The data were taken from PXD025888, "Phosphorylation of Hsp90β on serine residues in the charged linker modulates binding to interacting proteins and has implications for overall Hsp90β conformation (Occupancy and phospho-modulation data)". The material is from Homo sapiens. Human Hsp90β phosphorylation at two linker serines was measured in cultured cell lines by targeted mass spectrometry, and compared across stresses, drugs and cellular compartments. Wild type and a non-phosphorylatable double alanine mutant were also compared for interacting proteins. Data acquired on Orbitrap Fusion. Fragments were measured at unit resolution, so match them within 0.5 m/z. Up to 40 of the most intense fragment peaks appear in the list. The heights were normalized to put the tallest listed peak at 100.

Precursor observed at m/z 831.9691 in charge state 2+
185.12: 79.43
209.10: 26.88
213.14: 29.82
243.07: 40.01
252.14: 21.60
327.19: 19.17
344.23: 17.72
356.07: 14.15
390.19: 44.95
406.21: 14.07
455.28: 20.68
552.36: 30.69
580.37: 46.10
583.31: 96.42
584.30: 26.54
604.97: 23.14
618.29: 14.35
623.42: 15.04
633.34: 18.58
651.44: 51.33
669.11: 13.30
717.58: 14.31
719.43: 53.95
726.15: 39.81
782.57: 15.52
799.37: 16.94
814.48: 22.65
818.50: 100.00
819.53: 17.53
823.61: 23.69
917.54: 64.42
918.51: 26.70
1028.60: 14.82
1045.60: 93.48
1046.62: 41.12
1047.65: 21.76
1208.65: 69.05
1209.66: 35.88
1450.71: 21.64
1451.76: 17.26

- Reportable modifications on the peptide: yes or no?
  Yes, list a heavy SILAC label on K9 and a heavy SILAC label on R14.

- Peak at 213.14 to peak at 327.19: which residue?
  They sit 114.05 apart, and that matches asparagine (N) (residue mass 114.04).

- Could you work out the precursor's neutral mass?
  M = (m/z − 1.00728) × 2 = 1661.924 Da.

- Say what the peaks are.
  583.31 = y5, 719.43 = y6, 818.50 = y7, 917.54 = y8, 1045.60 = y9, 1208.65 = y10, 604.97 = y10^2, 669.11 = y11^2, 1450.71 = y12, 726.15 = y12^2, 782.57 = y13^2, 213.14 = b2, 327.19 = b3, 455.28 = b4, 618.29 = b5, 1028.60 = y9-NH3, 185.12 = y1 or a2, 584.30 = y5+i, 819.53 = y7+i, 918.51 = y8+i, 1046.62 = y9+i, 1209.66 = y10+i, 1451.76 = y12+i

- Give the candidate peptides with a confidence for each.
  VINQYQVVK[+8.0142]PTAER[+10.0083]
ID confidence: high, 99%
Lower-ranked matches: nothing close

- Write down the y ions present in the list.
  y5, y6, y7, y8, y9, y10, y11, y12 and y13.